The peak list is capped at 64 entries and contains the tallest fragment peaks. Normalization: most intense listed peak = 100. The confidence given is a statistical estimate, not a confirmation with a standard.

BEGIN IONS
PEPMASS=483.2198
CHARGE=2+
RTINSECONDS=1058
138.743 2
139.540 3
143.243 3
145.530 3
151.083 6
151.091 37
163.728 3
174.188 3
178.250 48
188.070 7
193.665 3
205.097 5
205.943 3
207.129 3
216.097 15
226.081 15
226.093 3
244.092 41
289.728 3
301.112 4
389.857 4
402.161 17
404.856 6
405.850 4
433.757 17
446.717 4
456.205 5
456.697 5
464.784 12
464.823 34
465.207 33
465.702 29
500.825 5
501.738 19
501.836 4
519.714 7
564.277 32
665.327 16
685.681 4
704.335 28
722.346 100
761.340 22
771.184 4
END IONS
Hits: {"NEGTGKSSW": 0.99}
PTMs: none
Elemental formula: C40H60N12O16
Theoretical neutral mass: 964.4250 Da
Mass error: +0.0 ppm
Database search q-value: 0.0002
Observed mass: 964.425 Da
Peak assignments: 205.097 is y1 | 216.097 is a2 | 226.081 is b2-H2O | 244.092 is b2 | 301.112 is b3 | 402.161 is b4 | 564.277 is y5 | 665.327 is y6 | 704.335 is y7-H2O | 722.346 is y7 | 761.340 is b8

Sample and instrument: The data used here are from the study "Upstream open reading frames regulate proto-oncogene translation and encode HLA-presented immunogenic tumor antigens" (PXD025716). This sample is of Homo sapiens origin. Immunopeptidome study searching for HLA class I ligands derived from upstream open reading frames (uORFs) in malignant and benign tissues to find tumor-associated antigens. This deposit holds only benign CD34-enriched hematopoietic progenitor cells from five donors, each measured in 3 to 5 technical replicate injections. No digest: the peptides were measured without adding a protease. Fragmentation by CID.